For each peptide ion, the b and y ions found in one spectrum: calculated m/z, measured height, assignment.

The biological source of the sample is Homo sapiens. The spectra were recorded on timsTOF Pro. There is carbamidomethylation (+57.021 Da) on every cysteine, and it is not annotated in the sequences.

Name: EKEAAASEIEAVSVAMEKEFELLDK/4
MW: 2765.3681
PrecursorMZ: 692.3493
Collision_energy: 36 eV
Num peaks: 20
258.145 56 b2
262.140 33 y2
375.224 53 y3
408.690 78 b8^2
529.262 38 b5
600.299 87 b6
641.323 58 y10^2
676.842 100 y11^2
687.331 34 b7
726.376 20 y12^2
764.419 39 y6
769.892 98 y13^2
816.373 38 b8
819.426 58 y14^2
854.945 57 y15^2
919.466 78 y16^2
1058.500 17 b10
1075.520 24 b20^2
1129.537 38 b11
1150.599 30 y9

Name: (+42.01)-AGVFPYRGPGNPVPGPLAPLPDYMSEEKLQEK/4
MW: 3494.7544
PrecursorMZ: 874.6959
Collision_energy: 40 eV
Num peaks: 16
270.145 99 b3
417.213 100 b4
517.298 43 y4
579.788 52 b11^2
628.315 83 b12^2
774.436 68 y6
853.919 79 y14^2
889.438 18 y15^2
890.452 48 b8
895.473 52 b18^2
990.510 71 y8
1023.017 77 y18^2
1071.543 88 y19^2
1158.569 51 b11
1354.690 47 b13
1496.694 23 y12

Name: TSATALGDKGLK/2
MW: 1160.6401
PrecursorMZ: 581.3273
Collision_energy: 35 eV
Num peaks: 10
317.218 7 y3
445.313 30 y4
560.340 38 y5
617.362 63 y6
730.446 61 y7
801.483 100 y8
902.458 29 b10
902.531 43 y9
973.568 29 y10
1060.600 59 y11

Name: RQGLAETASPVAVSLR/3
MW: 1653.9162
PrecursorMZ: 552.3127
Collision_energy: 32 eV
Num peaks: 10
371.235 100 y7^2
450.269 73 y9^2
455.272 55 b4
545.341 57 y5
644.409 14 y6
655.352 51 b6
657.375 53 y13^2
741.462 28 y7
756.400 59 b7
899.531 55 y9

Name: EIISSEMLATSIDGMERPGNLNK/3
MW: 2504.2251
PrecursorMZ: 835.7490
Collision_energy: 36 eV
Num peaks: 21
243.134 30 b2
356.218 80 b3
615.798 59 y11^2
642.357 62 y6
659.325 7 b6
715.856 75 y13^2
766.380 59 y14^2
790.365 71 b7
801.899 35 y15^2
858.441 70 y16^2
923.961 65 y17^2
974.486 35 b9
988.482 56 y18^2
1031.998 100 y19^2
1066.504 57 b20^2
1075.514 56 y20^2
1075.534 99 b10
1123.046 62 b21^2
1132.057 48 y21^2
1343.674 65 y12
1390.677 30 b13

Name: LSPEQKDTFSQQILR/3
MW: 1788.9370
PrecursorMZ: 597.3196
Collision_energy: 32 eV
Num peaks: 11
401.287 100 y3
529.346 75 y4
657.404 97 y5
744.436 72 y6
746.891 11 y12^2
795.418 72 y13^2
838.934 53 y14^2
899.447 44 b8
992.552 77 y8
1107.579 71 y9
1235.674 68 y10

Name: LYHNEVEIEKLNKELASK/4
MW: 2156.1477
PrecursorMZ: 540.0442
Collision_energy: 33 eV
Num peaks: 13
305.182 65 y3
414.214 61 b3
418.266 75 y4
528.257 33 b4
547.309 70 y5
580.338 100 y10^2
657.299 47 b5
675.404 47 y6
701.401 9 y12^2
789.446 60 y7
885.410 28 b7
902.531 48 y8
1159.668 57 y10

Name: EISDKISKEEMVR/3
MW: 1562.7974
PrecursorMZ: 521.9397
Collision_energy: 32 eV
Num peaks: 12
274.187 46 y2
396.208 100 y6^2
496.266 94 y8^2
534.270 77 y4
573.288 82 b5
661.343 71 y11^2
663.313 39 y5
791.408 69 y6
878.440 66 y7
991.524 56 y8
1119.619 48 y9
1321.678 7 y11

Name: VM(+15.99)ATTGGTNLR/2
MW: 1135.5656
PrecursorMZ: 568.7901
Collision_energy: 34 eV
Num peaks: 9
247.111 82 b2
318.148 26 b3
419.196 81 b4
560.315 98 y5
617.337 57 y6
718.384 84 y7
819.432 57 y8
890.469 100 y9
1037.504 9 y10

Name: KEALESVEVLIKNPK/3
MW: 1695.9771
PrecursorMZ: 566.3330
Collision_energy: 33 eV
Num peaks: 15
244.166 27 y2
356.739 60 y6^2
358.208 58 y3
442.266 41 b4
486.303 81 y4
571.309 31 b5
599.388 100 y5
658.341 24 b6
684.909 10 y12^2
712.472 40 y6
757.409 42 b7
811.540 14 y7
886.452 33 b8
940.583 28 y8
985.520 20 b9

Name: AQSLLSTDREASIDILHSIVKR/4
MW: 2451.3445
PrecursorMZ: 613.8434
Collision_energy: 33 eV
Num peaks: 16
370.232 56 y6^2
400.219 57 b4
402.282 45 y3
483.316 46 y8^2
515.366 43 y4
597.372 50 y10^2
602.398 61 y5
739.457 90 y6
852.541 100 y7
876.492 55 y15^2
927.016 13 y16^2
965.625 30 y8
970.532 6 y17^2
1027.074 66 y18^2
1080.652 49 y9
1101.553 34 b10

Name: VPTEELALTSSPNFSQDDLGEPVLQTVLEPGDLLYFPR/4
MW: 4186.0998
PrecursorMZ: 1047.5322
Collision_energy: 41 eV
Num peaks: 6
740.383 51 b7
1077.573 84 y9
1128.578 67 b11
1206.615 22 y10
1319.699 100 y11
1418.768 100 y12

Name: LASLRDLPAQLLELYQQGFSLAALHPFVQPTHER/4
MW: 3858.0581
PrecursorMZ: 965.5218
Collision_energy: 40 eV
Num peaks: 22
533.306 19 b10^2
589.848 100 b11^2
646.390 25 b12^2
656.373 27 b6
710.912 32 b13^2
767.379 27 y6
767.454 19 b14^2
769.457 26 b7
851.955 11 y15^2
866.509 33 b8
913.015 28 b16^2
925.489 28 y16^2
937.547 21 b9
954.000 26 y17^2
1018.029 16 y18^2
1110.569 8 y9
1163.590 43 y20^2
1214.665 25 b22^2
1220.132 25 y21^2
1247.628 19 y10
1284.653 24 y22^2
1291.773 8 b12